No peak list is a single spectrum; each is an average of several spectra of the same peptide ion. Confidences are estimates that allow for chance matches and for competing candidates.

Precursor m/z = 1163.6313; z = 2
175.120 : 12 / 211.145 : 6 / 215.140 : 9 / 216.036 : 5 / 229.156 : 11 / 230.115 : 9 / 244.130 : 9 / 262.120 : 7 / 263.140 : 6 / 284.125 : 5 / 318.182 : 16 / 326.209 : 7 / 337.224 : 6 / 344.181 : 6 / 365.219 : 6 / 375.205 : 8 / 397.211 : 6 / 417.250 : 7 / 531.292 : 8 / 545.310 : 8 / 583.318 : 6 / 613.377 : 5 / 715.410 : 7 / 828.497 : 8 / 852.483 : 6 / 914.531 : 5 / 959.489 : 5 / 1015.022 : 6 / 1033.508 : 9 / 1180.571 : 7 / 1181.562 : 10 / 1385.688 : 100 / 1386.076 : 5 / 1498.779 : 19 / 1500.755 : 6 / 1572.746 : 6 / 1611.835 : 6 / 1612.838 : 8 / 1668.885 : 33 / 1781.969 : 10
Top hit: GIFVQIGLLPNTNWLEGAVER
Estimated confidence: 99%
Modifications: none
Assignments:
175.120 : 12 "y1" / 211.145 : 6 "int. LP" / 215.140 : 9 "?" / 216.036 : 5 "?" / 229.156 : 11 "?" / 230.115 : 9 "?" / 244.130 : 9 "?" / 262.120 : 7 "?" / 263.140 : 6 "?" / 284.125 : 5 "?" / 318.182 : 16 "b3" / 326.209 : 7 "?" / 337.224 : 6 "?" / 344.181 : 6 "?" / 365.219 : 6 "?" / 375.205 : 8 "int. FVQ" / 397.211 : 6 "?" / 417.250 : 7 "b4" / 531.292 : 8 "y5" / 545.310 : 8 "b5" / 583.318 : 6 "?" / 613.377 : 5 "?" / 715.410 : 7 "b7" / 828.497 : 8 "b8" / 852.483 : 6 "?" / 914.531 : 5 "?" / 959.489 : 5 "y8" / 1015.022 : 6 "?" / 1033.508 : 9 "?" / 1180.571 : 7 "?" / 1181.562 : 10 "?" / 1385.688 : 100 "y12" / 1386.076 : 5 "?" / 1498.779 : 19 "y13" / 1500.755 : 6 "?" / 1572.746 : 6 "?" / 1611.835 : 6 "y14" / 1612.838 : 8 "y14+i" / 1668.885 : 33 "y15" / 1781.969 : 10 "y16"

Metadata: Organism of origin: Escherichia coli. Which fragmentation method? HCD.